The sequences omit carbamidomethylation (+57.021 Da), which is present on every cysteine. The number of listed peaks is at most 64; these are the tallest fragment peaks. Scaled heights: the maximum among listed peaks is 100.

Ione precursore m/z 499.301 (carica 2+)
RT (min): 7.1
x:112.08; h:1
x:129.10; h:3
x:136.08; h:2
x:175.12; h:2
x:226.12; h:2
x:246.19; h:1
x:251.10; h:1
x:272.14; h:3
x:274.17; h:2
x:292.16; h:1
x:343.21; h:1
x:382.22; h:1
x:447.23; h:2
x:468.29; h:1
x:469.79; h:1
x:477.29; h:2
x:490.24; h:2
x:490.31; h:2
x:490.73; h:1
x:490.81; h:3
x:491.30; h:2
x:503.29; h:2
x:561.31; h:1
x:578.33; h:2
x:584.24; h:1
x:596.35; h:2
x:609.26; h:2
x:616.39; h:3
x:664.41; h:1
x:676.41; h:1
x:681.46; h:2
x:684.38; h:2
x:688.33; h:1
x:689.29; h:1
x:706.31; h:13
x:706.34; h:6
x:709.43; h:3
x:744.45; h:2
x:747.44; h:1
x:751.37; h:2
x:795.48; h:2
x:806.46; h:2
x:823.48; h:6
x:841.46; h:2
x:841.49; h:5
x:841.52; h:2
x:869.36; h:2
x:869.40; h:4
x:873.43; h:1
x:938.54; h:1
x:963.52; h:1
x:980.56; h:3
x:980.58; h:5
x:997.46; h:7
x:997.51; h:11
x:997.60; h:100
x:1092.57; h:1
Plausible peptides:
1. RPQITINR (highly likely)
Theoretical neutral mass: 996.5829 Da; Explained intensity: 14%; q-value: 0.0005; Measured neutral mass: 996.587 Da; Residues whose order the peaks leave open: none
Fragment ions: {"y1": 175.12, "y2-NH3": 272.14, "b3": 382.22, "b4-H2O": 477.29, "y4": 503.29, "b5-H2O": 578.33, "b5": 596.35, "b6": 709.43, "y6": 744.45, "a7": 795.48, "b7-NH3": 806.46, "b7": 823.48, "y7": 841.49}

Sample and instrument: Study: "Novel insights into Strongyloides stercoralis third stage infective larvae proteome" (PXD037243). Biological source: Strongyloides stercoralis. Experimental condition: material: infective third-stage larvae (iL3); time: 3 days agar plate culture; extract: RapiGest SF in TEAB lysate, tryptic digest. Digestion protease: trypsin. Spectra were acquired on TripleTOF 5600.